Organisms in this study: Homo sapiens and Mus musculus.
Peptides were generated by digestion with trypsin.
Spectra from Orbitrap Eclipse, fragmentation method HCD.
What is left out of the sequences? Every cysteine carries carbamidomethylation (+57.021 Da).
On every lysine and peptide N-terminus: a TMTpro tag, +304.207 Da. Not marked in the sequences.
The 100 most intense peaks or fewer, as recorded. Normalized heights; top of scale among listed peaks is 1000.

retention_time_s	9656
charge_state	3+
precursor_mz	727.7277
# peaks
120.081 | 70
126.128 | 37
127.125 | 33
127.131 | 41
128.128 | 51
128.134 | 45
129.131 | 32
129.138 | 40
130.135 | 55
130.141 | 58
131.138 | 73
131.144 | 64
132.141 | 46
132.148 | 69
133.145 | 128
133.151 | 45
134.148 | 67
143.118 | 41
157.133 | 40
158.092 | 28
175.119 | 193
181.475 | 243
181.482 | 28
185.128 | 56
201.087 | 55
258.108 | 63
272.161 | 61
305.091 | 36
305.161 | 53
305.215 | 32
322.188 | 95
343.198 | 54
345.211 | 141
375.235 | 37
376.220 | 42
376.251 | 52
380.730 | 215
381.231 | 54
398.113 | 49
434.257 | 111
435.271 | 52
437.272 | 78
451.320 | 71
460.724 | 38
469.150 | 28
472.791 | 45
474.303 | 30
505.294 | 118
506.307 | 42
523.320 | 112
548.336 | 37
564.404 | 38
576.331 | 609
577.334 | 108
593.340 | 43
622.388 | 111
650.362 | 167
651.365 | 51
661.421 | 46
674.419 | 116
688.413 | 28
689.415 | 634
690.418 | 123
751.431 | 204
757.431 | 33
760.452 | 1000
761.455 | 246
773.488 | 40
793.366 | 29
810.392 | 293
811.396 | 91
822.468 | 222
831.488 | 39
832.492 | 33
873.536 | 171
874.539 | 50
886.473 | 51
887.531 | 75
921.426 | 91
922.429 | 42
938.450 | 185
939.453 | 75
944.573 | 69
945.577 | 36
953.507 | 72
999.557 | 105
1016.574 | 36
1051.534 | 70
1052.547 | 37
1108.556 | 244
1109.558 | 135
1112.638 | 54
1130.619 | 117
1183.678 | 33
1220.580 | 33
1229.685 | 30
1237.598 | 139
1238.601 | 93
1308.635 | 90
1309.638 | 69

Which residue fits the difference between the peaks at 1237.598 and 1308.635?
Subtraction gives 71.037, which matches the residue mass of alanine (A) (71.037).

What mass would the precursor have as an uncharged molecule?
Neutral mass = 3 × (m/z − 1.00728) = 2180.161 Da.

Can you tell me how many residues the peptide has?
18 amino acid residues.

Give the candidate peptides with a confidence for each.
EAALALAEGLQCGSALFR [almost certain, 99%]

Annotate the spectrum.
y1 (175.119), y2 (322.188), y3 (435.271), y4 (506.307), y5 (593.340), y6 (650.362), y7 (810.392), y8 (938.450), y9 (1051.534), y10 (1108.556), y11 (1237.598), y12 (1308.635), b1 (434.257), b2 (505.294), b3 (576.331), b4 (689.415), b5 (760.452), b6 (873.536), b7 (944.573), y1-NH3 (158.092), y2-NH3 (305.161), y7-NH3 (793.366), y8-NH3 (921.426), y8-H2O^2 (460.724), y11-NH3 (1220.580), a3 (548.336), a4 (661.421), internal AL-CO (157.133), internal AL (185.128), internal AE (201.087), internal AEG (258.108), internal SAL (272.161), internal CGS (305.091), imm. F (120.081), tag ion (305.215), tag reporter (126.128), tag reporter (127.125), tag reporter (127.131), tag reporter (128.128), tag reporter (128.134), tag reporter (129.131), tag reporter (129.138), tag reporter (130.135), tag reporter (130.141), tag reporter (131.138), tag reporter (131.144), tag reporter (132.141), tag reporter (132.148), tag reporter (133.145), tag reporter (133.151), tag reporter (134.148), b3 13C (577.334), y6 13C (651.365), b4 13C (690.418), b5 13C (761.455), y7 13C (811.396), b6 13C (874.539), y8-NH3 13C (922.429), y8 13C (939.453), b7 13C (945.577), y10 13C (1109.558), y11 13C (1238.601), y12 13C (1309.638)
Probably co-isolated: AFVEAMVNENVSLVISR, 3+, precursor 728.07. Ions: y3 (375.235), y4 (474.303), b2 (523.320), b3 (622.388), y6 (674.419), b4 (751.431), y7 (773.488), b5 (822.468), y8 (887.531), b6 (953.507), y9 (1016.574), y10 (1130.619), y11 (1229.685)